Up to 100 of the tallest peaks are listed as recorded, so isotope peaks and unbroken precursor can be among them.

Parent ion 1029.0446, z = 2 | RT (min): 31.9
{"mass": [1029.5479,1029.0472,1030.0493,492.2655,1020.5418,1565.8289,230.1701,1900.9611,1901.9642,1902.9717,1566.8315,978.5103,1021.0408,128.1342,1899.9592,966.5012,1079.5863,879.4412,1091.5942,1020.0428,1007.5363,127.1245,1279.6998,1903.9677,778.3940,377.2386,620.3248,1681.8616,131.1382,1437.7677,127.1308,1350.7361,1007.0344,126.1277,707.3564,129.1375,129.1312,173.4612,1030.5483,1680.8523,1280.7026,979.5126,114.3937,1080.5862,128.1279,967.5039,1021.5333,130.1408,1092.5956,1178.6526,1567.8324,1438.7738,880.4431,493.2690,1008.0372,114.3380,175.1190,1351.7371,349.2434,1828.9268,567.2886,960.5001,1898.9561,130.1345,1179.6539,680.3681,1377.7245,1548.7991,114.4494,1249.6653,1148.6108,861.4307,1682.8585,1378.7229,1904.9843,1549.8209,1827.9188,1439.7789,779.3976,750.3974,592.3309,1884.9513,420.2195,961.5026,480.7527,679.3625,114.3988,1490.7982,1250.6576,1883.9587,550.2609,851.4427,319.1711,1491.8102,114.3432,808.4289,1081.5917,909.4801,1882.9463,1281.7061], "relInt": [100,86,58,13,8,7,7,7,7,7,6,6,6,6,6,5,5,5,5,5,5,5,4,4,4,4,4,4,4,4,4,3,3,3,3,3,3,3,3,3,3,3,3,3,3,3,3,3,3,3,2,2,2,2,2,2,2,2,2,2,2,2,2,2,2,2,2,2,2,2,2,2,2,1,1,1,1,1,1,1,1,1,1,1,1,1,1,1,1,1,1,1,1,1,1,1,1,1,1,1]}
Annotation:
* 126.1277 = reporter ion
* 127.1245 = reporter ion
* 127.1308 = reporter ion
* 128.1279 = reporter ion
* 128.1342 = reporter ion
* 129.1312 = reporter ion
* 129.1375 = reporter ion
* 130.1345 = reporter ion
* 130.1408 = reporter ion
* 131.1382 = reporter ion
* 175.1190 = y1
* 230.1701 = cleaved tag
* 319.1711 = y3
* 349.2434 = a1
* 377.2386 = b1
* 420.2195 = y4
* 492.2655 = b2
* 493.2690 = b2+i
* 550.2609 = y5-NH3
* 567.2886 = y5
* 592.3309 = a3
* 620.3248 = b3
* 679.3625 = a4
* 680.3681 = y6
* 707.3564 = b4
* 750.3974 = a5
* 778.3940 = b5
* 779.3976 = b5+i
* 808.4289 = y7
* 851.4427 = a6
* 861.4307 = b6-H2O
* 879.4412 = b6
* 880.4431 = b6+i
* 909.4801 = y8
* 960.5001 = b7-H2O
* 961.5026 = b7-H2O+i
* 966.5012 = y9
* 967.5039 = y9+i
* 978.5103 = b7
* 979.5126 = b7+i
* 1020.0428 = p-H2O(2+)
* 1020.5418 = p-NH3(2+)
* 1021.0408 = p-NH3(2+)+i
* 1021.5333 = p-NH3(2+)+2i
* 1029.0472 = p(2+)
* 1029.5479 = p(2+)+i
* 1030.0493 = p(2+)+2i
* 1030.5483 = p(2+)+3i
* 1079.5863 = y10
* 1080.5862 = y10+i
* 1081.5917 = y10+2i
* 1091.5942 = b8
* 1092.5956 = b8+i
* 1148.6108 = b9
* 1178.6526 = y11
* 1179.6539 = y11+i
* 1249.6653 = b10
* 1279.6998 = y12
* 1280.7026 = y12+i
* 1281.7061 = y12+2i
* 1350.7361 = y13
* 1351.7371 = y13+i
* 1377.7245 = b11
* 1378.7229 = b11+i
* 1437.7677 = y14
* 1438.7738 = y14+i
* 1439.7789 = y14+2i
* 1490.7982 = b12
* 1491.8102 = b12+i
* 1548.7991 = y15-NH3
* 1565.8289 = y15
* 1566.8315 = y15+i
* 1567.8324 = y15+2i
* 1680.8523 = y16
* 1681.8616 = y16+i
* 1682.8585 = y16+2i
ID: [TMT6plex]-FDQSATVLGTQIFTSGR
Reliability: 99%
Mods: a TMT 6/10/11-plex tag on the N-terminus | Chemical formula: C88[13C]4H146N23[15N]O29 | Share of listed intensity explained: 88% | Bonds covered: 15 of 16 | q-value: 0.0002 | Source protein: Probable E3 ubiquitin-protein ligase TRIML1 (TRIML1, Q8N9V2) | Location: 324-340 | Neutral mass: 2056.075 Da

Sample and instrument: Material from Homo sapiens was analysed. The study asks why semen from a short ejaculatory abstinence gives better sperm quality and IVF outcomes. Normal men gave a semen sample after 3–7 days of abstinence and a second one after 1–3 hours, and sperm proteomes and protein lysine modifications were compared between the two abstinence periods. Cleaved with trypsin. MS/MS on Orbitrap Fusion, fragmentation by HCD.